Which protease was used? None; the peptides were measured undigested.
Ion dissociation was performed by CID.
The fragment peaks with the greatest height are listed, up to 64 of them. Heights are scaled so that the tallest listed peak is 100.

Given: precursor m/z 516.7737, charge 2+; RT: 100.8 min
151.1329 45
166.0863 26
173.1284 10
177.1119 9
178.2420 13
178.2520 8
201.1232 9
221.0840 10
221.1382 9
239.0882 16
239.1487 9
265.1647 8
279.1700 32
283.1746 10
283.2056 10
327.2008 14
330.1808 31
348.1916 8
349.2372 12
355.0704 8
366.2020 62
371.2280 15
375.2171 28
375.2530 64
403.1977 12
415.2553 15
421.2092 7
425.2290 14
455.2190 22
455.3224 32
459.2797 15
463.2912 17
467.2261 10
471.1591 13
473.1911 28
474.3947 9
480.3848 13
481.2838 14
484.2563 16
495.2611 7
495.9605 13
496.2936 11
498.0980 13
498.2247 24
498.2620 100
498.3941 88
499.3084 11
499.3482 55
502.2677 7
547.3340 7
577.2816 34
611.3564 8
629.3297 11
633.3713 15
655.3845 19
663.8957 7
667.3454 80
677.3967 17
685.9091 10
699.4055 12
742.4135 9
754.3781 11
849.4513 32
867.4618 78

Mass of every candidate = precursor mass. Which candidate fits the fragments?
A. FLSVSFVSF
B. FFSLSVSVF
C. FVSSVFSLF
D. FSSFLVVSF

Candidate C: FVSSVFSLF. b and y ion matches: 3 for A, 3 for B, 7 for C and 2 for D.

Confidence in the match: 0.99
Peak annotations: 667.3454 b6+ | 867.4618 b8+ | 366.2020 y3+ | 279.1700 y2+ | 849.4513 b8-H2O+ | 166.0863 y1+ | 403.1977 b4-H2O+ | 754.3781 b7+ | 348.1916 y3-H2O+ | 502.2677 b5-H2O+ | 495.2611 y4-H2O+ | 421.2092 b4+